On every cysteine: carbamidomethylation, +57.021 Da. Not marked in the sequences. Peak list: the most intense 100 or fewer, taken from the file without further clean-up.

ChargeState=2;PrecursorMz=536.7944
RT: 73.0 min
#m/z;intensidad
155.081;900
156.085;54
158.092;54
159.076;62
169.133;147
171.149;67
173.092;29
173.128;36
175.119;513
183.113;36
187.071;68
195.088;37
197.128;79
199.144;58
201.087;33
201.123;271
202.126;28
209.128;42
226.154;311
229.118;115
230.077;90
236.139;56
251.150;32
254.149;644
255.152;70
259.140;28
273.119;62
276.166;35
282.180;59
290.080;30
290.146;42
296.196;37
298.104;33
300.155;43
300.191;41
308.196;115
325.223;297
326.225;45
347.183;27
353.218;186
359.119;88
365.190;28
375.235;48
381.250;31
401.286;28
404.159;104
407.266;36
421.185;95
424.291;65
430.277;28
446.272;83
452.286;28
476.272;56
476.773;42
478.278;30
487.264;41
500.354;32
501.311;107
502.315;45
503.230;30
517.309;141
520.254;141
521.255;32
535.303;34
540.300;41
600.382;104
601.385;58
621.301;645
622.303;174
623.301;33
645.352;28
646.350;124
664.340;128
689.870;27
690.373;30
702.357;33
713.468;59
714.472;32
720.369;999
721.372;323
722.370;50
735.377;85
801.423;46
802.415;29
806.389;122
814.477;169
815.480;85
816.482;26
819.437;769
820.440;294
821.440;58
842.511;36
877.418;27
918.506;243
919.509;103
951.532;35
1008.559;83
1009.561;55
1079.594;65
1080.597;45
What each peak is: 175.119 is y1 +R | 290.146 is y2 +D | 421.185 is y3 +M | 520.254 is y4 +V | 621.301 is y5 +T | 720.369 is y6 +V | 819.437 is y7 +V | 918.506 is y8 +V | 155.081 is b2 +GP | 254.149 is b3 +V | 353.218 is b4 +V | 452.286 is b5 +V | 158.092 is y1-NH3 | 273.119 is y2-NH3 | 404.159 is y3-NH3 | 503.230 is y4-NH3 | 702.357 is y6-H2O | 801.423 is y7-H2O | 802.415 is y7-NH3 | 236.139 is b3-H2O | 226.154 is a3 | 325.223 is a4 | 424.291 is a5 | 169.133 is int. PV-CO | 171.149 is int. VV-CO | 173.128 is int. VT-CO | 183.113 is int. VT-H2O | 197.128 is int. PV | 199.144 is int. VV | 201.123 is int. VT | 282.180 is int. VVT-H2O | 296.196 is int. PVV | 300.191 is int. VVT | 156.085 is b2 isotope | 202.126 is int. VT isotope | 255.152 is b3 isotope | 326.225 is a4 isotope | 521.255 is y4 isotope | 622.303 is y5 isotope | 623.301 is y5 2nd isotope | 721.372 is y6 isotope | 722.370 is y6 2nd isotope | 820.440 is y7 isotope | 821.440 is y7 2nd isotope | 919.509 is y8 isotope
Rank 1: GPVVVTVMDR, probability 99%
PTMs: none
Theoretical neutral mass: 1071.5747 Da
Precursor error: -0.4 ppm
Matched intensity: 72%
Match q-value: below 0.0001
Likely also present: VEADIAGHGQEVLIR (3+, m/z 536.29): 229.118 is b2 | 300.155 is b3 | 401.286 is y3 | 500.354 is y4 | 814.477 is y7 | 951.532 is y8 | 1008.559 is y9 | 1079.594 is y10

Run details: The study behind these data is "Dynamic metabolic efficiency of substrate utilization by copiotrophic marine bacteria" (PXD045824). The study covers Alteromonas macleodii and Ruegeria pomeroyi DSS-3. Conditions of this sample: strain: DSS-3; material: cells; medium: acetate. Peptides were produced with trypsin as the protease. MS instrument: Orbitrap Fusion.